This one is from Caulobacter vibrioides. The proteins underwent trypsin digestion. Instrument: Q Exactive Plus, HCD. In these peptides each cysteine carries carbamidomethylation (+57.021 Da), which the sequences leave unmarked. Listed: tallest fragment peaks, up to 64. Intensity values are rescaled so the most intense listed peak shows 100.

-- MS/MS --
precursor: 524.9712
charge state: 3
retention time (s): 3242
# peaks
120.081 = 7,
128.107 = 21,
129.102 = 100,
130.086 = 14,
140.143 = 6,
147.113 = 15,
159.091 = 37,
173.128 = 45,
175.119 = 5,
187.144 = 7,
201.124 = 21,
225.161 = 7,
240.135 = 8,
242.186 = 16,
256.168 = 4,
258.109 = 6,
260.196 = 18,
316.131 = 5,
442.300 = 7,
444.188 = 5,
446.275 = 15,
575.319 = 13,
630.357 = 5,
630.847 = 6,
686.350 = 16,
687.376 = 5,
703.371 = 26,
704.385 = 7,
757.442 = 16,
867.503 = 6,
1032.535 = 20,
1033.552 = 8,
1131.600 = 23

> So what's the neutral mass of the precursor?
1571.892 Da, i.e. (m/z − 1.00728) × 3.

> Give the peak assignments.
129.10,y1-H2O
130.09,y1-NH3
147.11,y1
159.09,imm(W)
173.13,a2
201.12,b2
242.19,y2-H2O
258.11,int. QE
260.20,y2
316.13,int. EW
442.30,b4
444.19,int. QEW
446.28,y3
575.32,y4
630.36,y10++
686.35,y5-NH3
703.37,y5
757.44,b7
1032.54,y8
1131.60,y9

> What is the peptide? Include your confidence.
VTLKVESIQEWLK [99%]

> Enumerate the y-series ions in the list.
y1, y2, y3, y4, y5, y8, y9 and y10.

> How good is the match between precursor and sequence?
Compared with the calculated m/z (524.9714), the error amounts to -0.3 ppm.

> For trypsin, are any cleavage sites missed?
The peptide has 1, after K4.

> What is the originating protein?
Small ribosomal subunit protein bS16 (rpsP, B8GVS9), residues 51 to 63.